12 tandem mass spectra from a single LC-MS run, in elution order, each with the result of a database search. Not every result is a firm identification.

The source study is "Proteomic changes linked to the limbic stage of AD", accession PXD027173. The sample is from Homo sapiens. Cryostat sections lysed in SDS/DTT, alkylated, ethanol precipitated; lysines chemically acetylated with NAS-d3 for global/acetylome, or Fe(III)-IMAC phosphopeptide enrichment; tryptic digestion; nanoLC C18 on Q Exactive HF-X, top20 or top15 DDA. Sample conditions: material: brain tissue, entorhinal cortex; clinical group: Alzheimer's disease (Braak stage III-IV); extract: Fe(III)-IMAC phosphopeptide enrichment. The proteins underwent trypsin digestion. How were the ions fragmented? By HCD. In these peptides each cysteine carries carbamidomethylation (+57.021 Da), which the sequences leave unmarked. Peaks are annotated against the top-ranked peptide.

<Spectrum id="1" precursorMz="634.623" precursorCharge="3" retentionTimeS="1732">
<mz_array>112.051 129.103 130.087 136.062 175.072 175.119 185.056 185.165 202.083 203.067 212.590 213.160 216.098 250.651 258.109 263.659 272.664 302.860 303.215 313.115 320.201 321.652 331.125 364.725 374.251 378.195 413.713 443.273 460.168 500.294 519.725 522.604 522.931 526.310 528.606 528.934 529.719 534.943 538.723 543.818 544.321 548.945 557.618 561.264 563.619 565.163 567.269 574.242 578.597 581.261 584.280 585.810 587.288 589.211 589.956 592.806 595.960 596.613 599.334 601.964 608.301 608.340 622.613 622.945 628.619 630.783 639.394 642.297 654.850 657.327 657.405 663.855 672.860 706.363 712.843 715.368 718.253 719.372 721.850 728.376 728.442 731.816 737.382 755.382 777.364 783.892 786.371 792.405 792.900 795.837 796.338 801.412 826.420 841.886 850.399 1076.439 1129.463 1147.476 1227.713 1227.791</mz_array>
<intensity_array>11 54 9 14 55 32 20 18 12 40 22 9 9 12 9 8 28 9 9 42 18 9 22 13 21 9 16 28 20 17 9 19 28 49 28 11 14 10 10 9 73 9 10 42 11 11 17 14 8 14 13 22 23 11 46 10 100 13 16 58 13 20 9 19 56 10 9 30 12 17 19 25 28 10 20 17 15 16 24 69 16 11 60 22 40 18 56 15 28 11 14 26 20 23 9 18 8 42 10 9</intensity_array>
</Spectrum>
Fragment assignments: 175.119 y1 +R; 303.215 y2 +K; 374.251 y3 +A; 642.297 y5 +TS(ph); 321.652 y5 2+; 755.382 y6 +L; 378.195 y6 2+; 826.420 y7 +A; 413.713 y7 2+; 592.806 y10 2+ +KTE; 657.327 y11 2+ +E; 721.850 y12 2+ +E; 786.371 y13 2+ +E; 850.399 y14 2+ +Q; 567.269 y14 3+; 203.067 b2 +DS; 331.125 b3 +Q; 460.168 b4 +E; 589.211 b5 +E; 718.253 b6 +E; 1076.439 b9 +KTE; 538.723 b9 2+; 1147.476 b10 +A; 574.242 b10 2+; 630.783 b11 2+ +L; 443.273 y4-H3PO4; 544.321 y5-H3PO4; 272.664 y5-H3PO4 2+; 657.405 y6-H3PO4; 728.442 y7-H3PO4; 364.725 y7-H3PO4 2+; 543.818 y10-H3PO4 2+; 608.340 y11-H3PO4 2+; 672.860 y12-H3PO4 2+; 712.843 y12-H2O 2+; 777.364 y13-H2O 2+; 801.412 y14-H3PO4 2+; 841.886 y14-NH3 2+; 185.056 b2-H2O; 313.115 b3-H2O; 529.719 b9-H2O 2+; 1129.463 b10-H2O; 175.072 a2; 601.964 precursor-H3PO4 3+; 628.619 precursor-H2O 3+; 216.098 int. SQ; 258.109 int. QE
Candidate: DSQEEEKTEALTS(ph)AKR
Posterior probability: 98%
Backbone bonds with an ion: 11 of 15; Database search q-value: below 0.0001

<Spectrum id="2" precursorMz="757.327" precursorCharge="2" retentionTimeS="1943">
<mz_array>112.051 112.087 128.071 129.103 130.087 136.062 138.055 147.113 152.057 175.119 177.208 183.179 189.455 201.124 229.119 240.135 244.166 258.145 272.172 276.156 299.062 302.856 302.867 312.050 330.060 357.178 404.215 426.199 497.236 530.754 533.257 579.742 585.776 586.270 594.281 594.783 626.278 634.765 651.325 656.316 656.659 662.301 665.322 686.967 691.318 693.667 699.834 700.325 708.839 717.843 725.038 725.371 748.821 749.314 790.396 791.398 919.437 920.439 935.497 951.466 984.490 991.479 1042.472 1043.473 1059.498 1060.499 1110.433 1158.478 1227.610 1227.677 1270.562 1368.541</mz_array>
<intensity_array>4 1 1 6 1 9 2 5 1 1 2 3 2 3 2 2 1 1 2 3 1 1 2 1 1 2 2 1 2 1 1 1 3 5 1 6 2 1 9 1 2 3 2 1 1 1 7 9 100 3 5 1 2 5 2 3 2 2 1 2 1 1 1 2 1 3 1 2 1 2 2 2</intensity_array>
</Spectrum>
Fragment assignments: 147.113 y1 +K; 276.156 y2 +E; 404.215 y3 +Q; 533.257 y4 +E; 662.301 y5 +E; 790.396 y6 +K; 919.437 y7 +E; 229.119 b2 +DL; 357.178 b3 +Q; 1110.433 b9; 129.103 y1-H2O; 130.087 y1-NH3; 258.145 y2-H2O; 1059.498 y9-H3PO4; 594.281 y10-H3PO4 2+; 426.199 b4-H3PO4; 497.236 b5-H3PO4; 626.278 b6-H3PO4; 201.124 a2; 920.439 y7 isotope
Candidate: DLQS(ph)AEKEEQEK
Posterior probability: 90%
Backbone bonds with an ion: 9 of 11; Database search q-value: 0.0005

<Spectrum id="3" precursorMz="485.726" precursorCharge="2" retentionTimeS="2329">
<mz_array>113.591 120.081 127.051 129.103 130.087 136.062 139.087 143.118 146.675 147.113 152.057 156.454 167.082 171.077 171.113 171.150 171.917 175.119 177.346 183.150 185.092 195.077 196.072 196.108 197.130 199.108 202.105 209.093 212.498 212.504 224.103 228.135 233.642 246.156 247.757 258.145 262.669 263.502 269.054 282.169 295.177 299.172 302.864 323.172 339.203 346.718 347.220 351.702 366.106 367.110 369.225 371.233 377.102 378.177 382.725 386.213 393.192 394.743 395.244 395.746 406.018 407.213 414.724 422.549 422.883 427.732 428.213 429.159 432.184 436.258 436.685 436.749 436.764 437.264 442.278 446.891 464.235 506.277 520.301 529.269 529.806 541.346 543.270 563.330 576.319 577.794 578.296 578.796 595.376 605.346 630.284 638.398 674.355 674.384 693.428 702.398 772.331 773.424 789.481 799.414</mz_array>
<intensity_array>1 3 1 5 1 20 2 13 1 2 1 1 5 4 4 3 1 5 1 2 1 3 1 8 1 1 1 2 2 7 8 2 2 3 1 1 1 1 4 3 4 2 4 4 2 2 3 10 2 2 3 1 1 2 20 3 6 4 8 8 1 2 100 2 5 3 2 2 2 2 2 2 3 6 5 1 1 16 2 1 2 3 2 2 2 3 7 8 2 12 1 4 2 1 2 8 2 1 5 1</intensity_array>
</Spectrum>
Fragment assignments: 175.119 y1 +R; 246.156 y2 +A; 393.192 y3 +M(ox); 506.277 y4 +I; 605.346 y5 +V; 702.398 y6 +P; 351.702 y6 2+; 269.054 b2 +TS(ph); 366.106 b3 +P; 442.278 y4-CH4SO; 541.346 y5-CH4SO; 638.398 y6-CH4SO; 386.213 y7-H3PO4 2+; 171.077 b2-H3PO4
Candidate: TS(ph)PVIM(ox)AR
Posterior probability: 95%
Backbone bonds with an ion: 6 of 7

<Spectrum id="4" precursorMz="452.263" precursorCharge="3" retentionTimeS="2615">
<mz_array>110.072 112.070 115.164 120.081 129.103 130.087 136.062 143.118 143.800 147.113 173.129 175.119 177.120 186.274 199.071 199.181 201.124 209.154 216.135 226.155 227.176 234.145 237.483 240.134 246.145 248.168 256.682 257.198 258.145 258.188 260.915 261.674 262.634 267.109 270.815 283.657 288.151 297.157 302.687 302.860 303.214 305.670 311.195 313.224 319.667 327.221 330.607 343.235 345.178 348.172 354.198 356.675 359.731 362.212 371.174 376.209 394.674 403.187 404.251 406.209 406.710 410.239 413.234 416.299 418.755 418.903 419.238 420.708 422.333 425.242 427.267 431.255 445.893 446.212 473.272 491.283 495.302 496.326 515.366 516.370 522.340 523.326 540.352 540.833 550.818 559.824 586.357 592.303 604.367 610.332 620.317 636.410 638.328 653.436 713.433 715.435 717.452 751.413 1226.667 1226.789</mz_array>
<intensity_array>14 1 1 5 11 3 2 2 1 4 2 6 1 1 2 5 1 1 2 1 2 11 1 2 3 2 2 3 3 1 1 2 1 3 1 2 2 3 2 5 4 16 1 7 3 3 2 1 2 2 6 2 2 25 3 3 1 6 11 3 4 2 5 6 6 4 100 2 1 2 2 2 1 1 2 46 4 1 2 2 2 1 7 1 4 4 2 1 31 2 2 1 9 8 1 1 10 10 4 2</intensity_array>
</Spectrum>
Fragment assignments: 147.113 y1 +K; 234.145 y2 +S; 404.251 y4 +GI; 491.283 y5 +S; 246.145 y5 2+; 604.367 y6 +I; 302.687 y6 2+; 717.452 y7 +I; 1226.667 y11; 257.198 b2 +KK; 129.103 b2 2+; 638.328 b5 +S(ph)TI; 319.667 b5 2+; 751.413 b6 +I; 376.209 b6 2+; 130.087 y1-NH3; 216.135 y2-H2O; 473.272 y5-H2O; 586.357 y6-H2O; 427.267 b4-H3PO4; 540.352 b5-H3PO4; 620.317 b5-H2O; 653.436 b6-H3PO4; 327.221 b6-H3PO4 2+; 610.332 a5; 240.134 int. ISG-H2O; 258.145 int. ISG; 345.178 int. SGIS
Candidate: KKS(ph)TIIISGISK
Posterior probability: 85%
Other possibilities: KKST(ph)IIISGISK (prob. 10%)
Backbone bonds with an ion: 8 of 11; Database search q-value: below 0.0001

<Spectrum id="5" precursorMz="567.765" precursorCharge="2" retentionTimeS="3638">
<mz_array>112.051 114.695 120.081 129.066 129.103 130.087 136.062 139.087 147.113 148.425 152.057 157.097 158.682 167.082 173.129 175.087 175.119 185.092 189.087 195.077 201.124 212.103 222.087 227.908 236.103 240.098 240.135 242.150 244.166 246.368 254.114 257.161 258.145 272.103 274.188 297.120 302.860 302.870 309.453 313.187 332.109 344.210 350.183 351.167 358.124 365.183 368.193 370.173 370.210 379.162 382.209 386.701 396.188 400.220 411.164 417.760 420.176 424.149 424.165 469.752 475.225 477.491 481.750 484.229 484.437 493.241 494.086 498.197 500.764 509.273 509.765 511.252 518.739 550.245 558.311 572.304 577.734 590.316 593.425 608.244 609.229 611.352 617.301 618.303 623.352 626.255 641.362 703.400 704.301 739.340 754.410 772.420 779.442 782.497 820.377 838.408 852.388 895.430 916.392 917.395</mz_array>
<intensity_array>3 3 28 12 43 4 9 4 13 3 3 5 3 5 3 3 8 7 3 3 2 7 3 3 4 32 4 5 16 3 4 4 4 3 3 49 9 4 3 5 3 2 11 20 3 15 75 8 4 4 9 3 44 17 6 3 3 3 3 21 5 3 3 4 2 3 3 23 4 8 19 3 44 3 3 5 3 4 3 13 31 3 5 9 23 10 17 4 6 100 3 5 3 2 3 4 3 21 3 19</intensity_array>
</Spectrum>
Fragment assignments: 147.113 y1 +K; 244.166 y2 +P; 411.164 y3 +S(ph); 498.197 y4 +S; 626.255 y5 +Q; 739.340 y6 +L; 370.173 y6 2+; 838.408 y7 +V; 895.430 y8 +G; 240.098 b2 +(pyro)-QQ; 297.120 b3 +G; 396.188 b4 +V; 509.273 b5 +L; 129.103 y1-H2O; 130.087 y1-NH3; 313.187 y3-H3PO4; 400.220 y4-H3PO4; 608.244 y5-H2O; 609.229 y5-NH3; 641.362 y6-H3PO4; 222.087 b2-H2O; 379.162 b4-NH3; 212.103 a2; 368.193 a4; 157.097 int. GV; 242.150 int. LQ
Candidate: (pyro)-QQGVLQSS(ph)PK
Posterior probability: 99%
Backbone bonds with an ion: 8 of 9; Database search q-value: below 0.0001

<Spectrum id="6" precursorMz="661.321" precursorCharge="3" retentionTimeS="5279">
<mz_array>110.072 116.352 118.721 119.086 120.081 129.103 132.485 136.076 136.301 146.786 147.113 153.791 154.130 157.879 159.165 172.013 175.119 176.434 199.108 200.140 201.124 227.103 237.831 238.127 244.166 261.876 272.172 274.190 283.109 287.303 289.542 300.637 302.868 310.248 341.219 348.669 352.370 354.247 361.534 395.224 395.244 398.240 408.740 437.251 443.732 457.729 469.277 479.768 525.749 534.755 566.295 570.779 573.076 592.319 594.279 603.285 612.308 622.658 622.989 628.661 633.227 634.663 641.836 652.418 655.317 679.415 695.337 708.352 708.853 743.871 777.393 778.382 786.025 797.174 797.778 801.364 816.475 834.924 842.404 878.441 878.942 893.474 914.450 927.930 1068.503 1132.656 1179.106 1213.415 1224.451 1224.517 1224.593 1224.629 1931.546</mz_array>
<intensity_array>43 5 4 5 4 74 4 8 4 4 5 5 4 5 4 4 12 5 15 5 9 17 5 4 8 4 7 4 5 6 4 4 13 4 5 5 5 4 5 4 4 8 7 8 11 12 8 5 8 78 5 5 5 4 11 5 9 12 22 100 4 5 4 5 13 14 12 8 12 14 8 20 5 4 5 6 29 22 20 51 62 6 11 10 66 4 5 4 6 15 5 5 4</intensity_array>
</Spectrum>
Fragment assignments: 175.119 y1 +R; 437.251 y3 +VY; 566.295 y4 +E; 695.337 y5 +E; 842.404 y6 +F; 1068.503 y8 +PE; 534.755 y8 2+; 603.285 y9 2+ +H; 708.352 y11 2+ +PL; 743.871 y12 2+ +A; 777.393 b7; 914.450 b8 +H; 457.729 b8 2+; 570.779 b10 2+ +PE; 525.749 y8-H2O 2+; 594.279 y9-H2O 2+; 778.382 y13-H3PO4 2+; 834.924 y14-H3PO4 2+; 878.441 y15-H3PO4 2+; 199.108 b2-NH3; 398.240 b4-H3PO4; 469.277 b5-H3PO4; 679.415 b7-H3PO4; 816.475 b8-H3PO4; 408.740 b8-H3PO4 2+; 628.661 precursor-H3PO4 3+; 655.317 precursor-H2O 3+; 201.124 int. SL; 227.103 int. PE; 110.072 immonium H; 120.081 immonium F; 136.076 immonium Y; 708.853 y11 2+ isotope; 878.942 y15-H3PO4 2+ isotope
Candidate: KSLS(ph)APLHPEFEEVYR
Posterior probability: 99%
Backbone bonds with an ion: 9 of 15

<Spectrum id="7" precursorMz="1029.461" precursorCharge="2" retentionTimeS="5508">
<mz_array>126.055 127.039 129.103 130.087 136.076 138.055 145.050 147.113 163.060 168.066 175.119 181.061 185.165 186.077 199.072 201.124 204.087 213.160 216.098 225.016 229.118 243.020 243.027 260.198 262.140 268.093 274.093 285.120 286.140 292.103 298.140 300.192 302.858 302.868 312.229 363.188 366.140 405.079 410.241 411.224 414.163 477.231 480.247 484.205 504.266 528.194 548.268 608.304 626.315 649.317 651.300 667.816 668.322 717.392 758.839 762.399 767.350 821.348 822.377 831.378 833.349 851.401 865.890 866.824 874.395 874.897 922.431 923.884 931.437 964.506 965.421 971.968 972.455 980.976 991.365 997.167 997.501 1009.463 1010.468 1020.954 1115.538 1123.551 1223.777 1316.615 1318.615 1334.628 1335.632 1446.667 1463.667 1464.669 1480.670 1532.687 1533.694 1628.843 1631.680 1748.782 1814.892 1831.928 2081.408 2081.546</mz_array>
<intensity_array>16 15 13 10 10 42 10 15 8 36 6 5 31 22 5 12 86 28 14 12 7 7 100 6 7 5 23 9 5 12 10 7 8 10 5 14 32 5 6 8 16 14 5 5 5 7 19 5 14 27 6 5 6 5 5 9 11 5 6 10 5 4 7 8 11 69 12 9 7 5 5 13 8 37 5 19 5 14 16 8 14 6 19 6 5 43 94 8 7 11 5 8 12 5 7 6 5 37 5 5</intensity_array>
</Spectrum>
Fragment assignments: 147.113 y1 +K; 262.140 y2 +D; 363.188 y3 +T; 477.231 y4 +N; 548.268 y5 +A; 649.317 y6 +T; 762.399 y7 +I; 922.431 y8 +C; 1009.463 y9 +S; 1334.628 y12 +PDL; 667.816 y12 2+; 1463.667 y13 +E; 213.160 b2 +VI; 300.192 b3 +S; 821.348 b7; 129.103 y1-H2O; 130.087 y1-NH3; 1316.615 y12-H2O; 1532.687 y14-H3PO4; 874.395 y16-H3PO4 2+; 410.241 b4-H2O; 411.224 b4-NH3; 626.315 b6-H3PO4; 185.165 a2; 1020.954 precursor-NH3 2+; 668.322 y12 2+ isotope; 1010.468 y9 isotope; 1464.669 y13 isotope; 1533.694 y14-H3PO4 isotope
Candidate: VISQS(ph)EPDLSCITANTDK
Posterior probability: 98%
Backbone bonds with an ion: 14 of 17; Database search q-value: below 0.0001

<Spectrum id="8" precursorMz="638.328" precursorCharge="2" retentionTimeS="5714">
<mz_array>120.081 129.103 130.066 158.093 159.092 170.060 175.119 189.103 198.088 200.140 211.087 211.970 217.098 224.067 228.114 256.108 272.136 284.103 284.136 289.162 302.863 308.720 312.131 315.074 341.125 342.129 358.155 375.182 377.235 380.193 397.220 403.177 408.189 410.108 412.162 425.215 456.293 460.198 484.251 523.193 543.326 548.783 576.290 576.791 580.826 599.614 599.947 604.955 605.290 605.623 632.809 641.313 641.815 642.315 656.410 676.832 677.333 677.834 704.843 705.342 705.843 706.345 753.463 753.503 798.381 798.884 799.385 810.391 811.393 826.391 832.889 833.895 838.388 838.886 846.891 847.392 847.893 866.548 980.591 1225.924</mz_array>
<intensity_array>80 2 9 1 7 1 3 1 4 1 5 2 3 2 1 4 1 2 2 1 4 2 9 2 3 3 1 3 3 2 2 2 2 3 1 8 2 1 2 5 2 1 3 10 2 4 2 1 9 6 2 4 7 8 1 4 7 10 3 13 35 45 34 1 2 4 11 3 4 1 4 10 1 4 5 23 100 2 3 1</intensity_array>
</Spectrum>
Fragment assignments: 175.119 y1 +R; 456.293 y4 +PLA; 543.326 y5 +S; 656.410 y6 +L; 753.463 y7 +P; 377.235 y7 2+; 866.548 y8 +I; 980.591 y9 +N; 410.108 b4; 523.193 b5 +I; 158.093 y1-NH3; 198.088 b3-H3PO4; 312.131 b4-H3PO4; 425.215 b5-H3PO4
Candidate: S(ph)AGNIPLSPLAR
Posterior probability: 90%
Backbone bonds with an ion: 7 of 11; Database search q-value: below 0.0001

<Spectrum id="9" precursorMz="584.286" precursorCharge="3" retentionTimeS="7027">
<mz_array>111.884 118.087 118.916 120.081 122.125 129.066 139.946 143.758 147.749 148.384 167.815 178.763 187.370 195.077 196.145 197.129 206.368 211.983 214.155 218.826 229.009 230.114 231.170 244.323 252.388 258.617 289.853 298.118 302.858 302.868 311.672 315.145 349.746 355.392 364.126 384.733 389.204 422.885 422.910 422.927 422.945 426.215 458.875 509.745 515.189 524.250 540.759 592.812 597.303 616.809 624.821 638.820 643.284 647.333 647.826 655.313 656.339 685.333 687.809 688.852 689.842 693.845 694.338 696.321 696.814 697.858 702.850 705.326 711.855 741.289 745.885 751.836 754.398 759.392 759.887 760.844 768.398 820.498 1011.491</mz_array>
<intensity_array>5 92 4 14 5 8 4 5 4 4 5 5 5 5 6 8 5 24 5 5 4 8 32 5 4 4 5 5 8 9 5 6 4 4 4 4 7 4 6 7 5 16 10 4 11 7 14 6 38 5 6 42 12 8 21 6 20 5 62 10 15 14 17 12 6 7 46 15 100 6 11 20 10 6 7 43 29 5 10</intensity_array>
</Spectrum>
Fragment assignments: 118.087 y1 +V; 231.170 y2 +I; 515.189 b4; 643.284 b5 +K; 1011.491 b9; 696.814 b12 2+ +S(ph)LT; 760.844 b13 2+ +Q; 540.759 b10-H3PO4 2+; 597.303 b11-H3PO4 2+; 647.826 b12-H3PO4 2+; 687.809 b12-H2O 2+; 711.855 b13-H3PO4 2+; 751.836 b13-H2O 2+; 768.398 b14-H3PO4 2+; 230.114 int. TQ; 120.081 immonium F
Candidate: FDDHKGPTIS(ph)LTQIV
Posterior probability: 95%
Backbone bonds with an ion: 6 of 14; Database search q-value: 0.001

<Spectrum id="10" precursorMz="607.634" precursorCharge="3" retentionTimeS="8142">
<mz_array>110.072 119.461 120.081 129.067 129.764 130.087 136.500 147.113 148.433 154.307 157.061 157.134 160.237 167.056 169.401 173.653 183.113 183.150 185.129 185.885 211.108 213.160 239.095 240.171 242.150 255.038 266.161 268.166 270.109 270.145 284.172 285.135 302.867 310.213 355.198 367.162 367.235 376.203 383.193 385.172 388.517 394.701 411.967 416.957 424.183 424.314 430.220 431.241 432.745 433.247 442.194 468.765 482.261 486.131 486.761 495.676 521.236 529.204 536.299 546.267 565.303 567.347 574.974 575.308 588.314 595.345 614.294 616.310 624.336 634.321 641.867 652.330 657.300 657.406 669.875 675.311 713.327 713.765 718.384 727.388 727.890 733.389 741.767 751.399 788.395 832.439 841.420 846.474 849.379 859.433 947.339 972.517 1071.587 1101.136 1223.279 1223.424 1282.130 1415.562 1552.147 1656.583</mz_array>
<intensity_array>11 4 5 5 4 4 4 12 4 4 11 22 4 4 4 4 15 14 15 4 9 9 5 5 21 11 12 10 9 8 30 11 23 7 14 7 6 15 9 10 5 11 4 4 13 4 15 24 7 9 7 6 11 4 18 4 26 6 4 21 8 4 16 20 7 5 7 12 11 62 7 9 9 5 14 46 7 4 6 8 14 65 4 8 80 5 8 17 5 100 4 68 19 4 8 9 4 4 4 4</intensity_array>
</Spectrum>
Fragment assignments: 147.113 y1 +K; 284.172 y2 +H; 431.241 y3 +F; 546.267 y4 +D; 675.311 y5 +E; 788.395 y6 +I; 394.701 y6 2+; 859.433 y7 +A; 430.220 y7 2+; 972.517 y8 +L; 486.761 y8 2+; 1071.587 y9 +V; 536.299 y9 2+; 669.875 y12 2+ +GPI; 727.388 y13 2+ +D; 255.038 b2 +SS(ph); 849.379 b8; 130.087 y1-NH3; 266.161 y2-H2O; 657.300 y5-H2O; 841.420 y7-H2O; 718.384 y13-H2O 2+; 157.061 b2-H3PO4; 270.145 b3-H3PO4; 385.172 b4-H3PO4; 442.194 b5-H3PO4; 652.330 b7-H3PO4; 751.399 b8-H3PO4; 574.974 precursor-H3PO4 3+; 157.134 int. LA-CO; 185.129 int. LA; 213.160 int. IV; 268.166 int. GPI; 270.109 int. DGP; 285.135 int. FH; 310.213 int. PIV; 367.235 int. GPIV; 383.193 int. LDGP; 529.204 int. EDFH; 110.072 immonium H; 120.081 immonium F; 575.308 precursor-H3PO4 3+ isotope; 727.890 y13 2+ isotope
Candidate: SS(ph)LDGPIVLAIEDFHK
Posterior probability: 60%
Other possibilities: S(ph)SLDGPIVLAIEDFHK (prob. 40%)

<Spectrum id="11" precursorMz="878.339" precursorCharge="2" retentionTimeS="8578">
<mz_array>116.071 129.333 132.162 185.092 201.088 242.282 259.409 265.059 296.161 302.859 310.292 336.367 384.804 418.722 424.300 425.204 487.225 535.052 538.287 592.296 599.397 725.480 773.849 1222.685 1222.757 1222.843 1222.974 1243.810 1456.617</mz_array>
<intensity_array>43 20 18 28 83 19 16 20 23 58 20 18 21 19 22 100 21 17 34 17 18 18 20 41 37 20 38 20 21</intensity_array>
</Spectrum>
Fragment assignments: 116.071 y1 +P; 296.161 b3 +(pyro)-QLA; 425.204 b4 +E; 538.287 b5 +L; 185.092 y2-H3PO4; 265.059 y2-H2O
Candidate: (pyro)-QLAELETEDGM(ox)QES(ph)P
Posterior probability: 85%
Backbone bonds with an ion: 4 of 14

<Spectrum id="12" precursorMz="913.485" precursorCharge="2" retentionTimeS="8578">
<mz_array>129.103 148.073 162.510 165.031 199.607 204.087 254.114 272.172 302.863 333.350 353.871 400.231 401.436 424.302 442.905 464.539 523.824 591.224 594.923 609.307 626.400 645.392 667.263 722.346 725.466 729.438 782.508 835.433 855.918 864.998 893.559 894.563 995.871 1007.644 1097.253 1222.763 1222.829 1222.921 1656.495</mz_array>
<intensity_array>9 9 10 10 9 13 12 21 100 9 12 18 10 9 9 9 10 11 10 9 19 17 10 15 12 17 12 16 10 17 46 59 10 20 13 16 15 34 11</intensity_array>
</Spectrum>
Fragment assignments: 272.172 y2 +PR; 400.231 y3 +Q; 626.400 y5 +LL; 725.466 y6 +V; 893.559 y8 +PA; 254.114 b3-H2O; 722.346 b8-H3PO4; 835.433 b9-H3PO4
Candidate: (ac)-ASAVS(ph)PANLPAVLLQPR
Posterior probability: 80%
Other possibilities: (ac)-AS(ph)AVSPANLPAVLLQPR (prob. 10%)